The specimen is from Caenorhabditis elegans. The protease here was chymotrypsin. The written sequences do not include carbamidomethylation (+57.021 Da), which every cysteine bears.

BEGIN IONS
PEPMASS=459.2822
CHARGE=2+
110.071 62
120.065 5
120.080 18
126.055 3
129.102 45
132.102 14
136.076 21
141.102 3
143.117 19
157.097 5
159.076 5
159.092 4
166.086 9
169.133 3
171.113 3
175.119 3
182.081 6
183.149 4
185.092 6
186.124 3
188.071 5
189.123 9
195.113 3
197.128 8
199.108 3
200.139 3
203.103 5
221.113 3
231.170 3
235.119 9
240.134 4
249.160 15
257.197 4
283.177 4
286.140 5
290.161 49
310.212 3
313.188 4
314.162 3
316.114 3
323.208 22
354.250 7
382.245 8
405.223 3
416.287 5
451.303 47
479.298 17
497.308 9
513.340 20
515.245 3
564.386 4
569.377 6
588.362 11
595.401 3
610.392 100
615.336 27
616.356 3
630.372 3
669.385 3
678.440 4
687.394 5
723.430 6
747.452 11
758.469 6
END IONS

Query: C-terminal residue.
Leucine or isoleucine, i.e. L/I.

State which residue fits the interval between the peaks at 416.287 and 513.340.
Gap: 97.053 | Match: proline (P) | Residue mass: 97.053

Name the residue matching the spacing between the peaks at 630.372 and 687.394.
The match is glycine (G): gap 57.022, residue mass 57.021.

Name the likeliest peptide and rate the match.
GIHPPKGVL
Posterior probability: 99%

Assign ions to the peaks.
110.07,imm H
129.10,int GV-CO
132.10,y1
143.12,a2
157.10,int GV
171.11,b2
186.12,int KG
195.11,int PP
231.17,y2
235.12,int HP
283.18,int PKG
290.16,b3-H2O
323.21,int PPK
382.25,int PKGV
405.22,b4
416.29,y4
479.30,int PPKGV
513.34,y5
610.39,y6
630.37,b6
669.39,b7-H2O
687.39,b7
747.45,y7

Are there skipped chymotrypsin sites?
It has none.

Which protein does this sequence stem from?
26S protease regulatory subunit 6A (rpt-5, O76371), residues 207 to 215.

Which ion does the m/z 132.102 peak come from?
The peak at m/z 132.102 comes from y1, that is, the last residue (L), charge 1+.

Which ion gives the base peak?
That's y6 at m/z 610.392, in other words the last 6 residues (PPKGVL), charge 1+.